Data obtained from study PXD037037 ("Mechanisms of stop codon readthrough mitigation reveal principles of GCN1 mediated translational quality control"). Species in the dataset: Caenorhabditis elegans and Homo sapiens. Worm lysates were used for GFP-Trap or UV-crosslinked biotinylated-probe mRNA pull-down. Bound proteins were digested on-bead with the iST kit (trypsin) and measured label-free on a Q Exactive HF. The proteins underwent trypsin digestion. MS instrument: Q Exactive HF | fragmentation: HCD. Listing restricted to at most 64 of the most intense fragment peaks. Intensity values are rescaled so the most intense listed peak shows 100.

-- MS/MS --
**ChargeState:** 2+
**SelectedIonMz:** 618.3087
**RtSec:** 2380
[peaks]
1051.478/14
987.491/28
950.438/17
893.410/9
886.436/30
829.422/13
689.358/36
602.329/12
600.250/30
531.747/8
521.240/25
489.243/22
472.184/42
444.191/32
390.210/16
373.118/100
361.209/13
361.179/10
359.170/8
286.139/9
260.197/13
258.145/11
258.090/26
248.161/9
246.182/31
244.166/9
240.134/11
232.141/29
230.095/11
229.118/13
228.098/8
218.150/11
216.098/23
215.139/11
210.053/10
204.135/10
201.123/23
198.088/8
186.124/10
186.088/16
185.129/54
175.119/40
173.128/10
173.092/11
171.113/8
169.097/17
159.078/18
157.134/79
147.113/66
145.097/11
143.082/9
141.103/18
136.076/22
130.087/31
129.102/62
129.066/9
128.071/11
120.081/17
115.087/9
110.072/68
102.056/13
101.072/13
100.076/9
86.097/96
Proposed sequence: ALTGGM[Oxidation]SLQEGR, probability 0.99
Mods: oxidation on M6; Elemental formula: C49H86N16O19S; Calculated monoisotopic mass: 1234.5976 Da; Precursor error: +4.3 ppm; Share of listed intensity explained: 37%; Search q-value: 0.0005; Organism: Caenorhabditis elegans; Measured neutral mass: 1234.603 Da; Residues whose order the peaks leave open: A1-L2, G5-M6
Ions assigned:
- L/I immonium, 86.10
- Q immonium, 101.07
- E immonium, 102.06
- a2+, 157.13
- y1+, 175.12
- b2+, 185.13
- internal TGG-H2O, 198.09
- internal TGG, 216.10
- y2+, 232.14
- y3+, 361.18
- y4+, 489.24
- y5+, 602.33
- y6+, 689.36
- y8-CH4SO+, 829.42
- y9-CH4SO+, 886.44
- y8+, 893.41
- y9+, 950.44
- y10-CH4SO+, 987.49
- y10+, 1051.48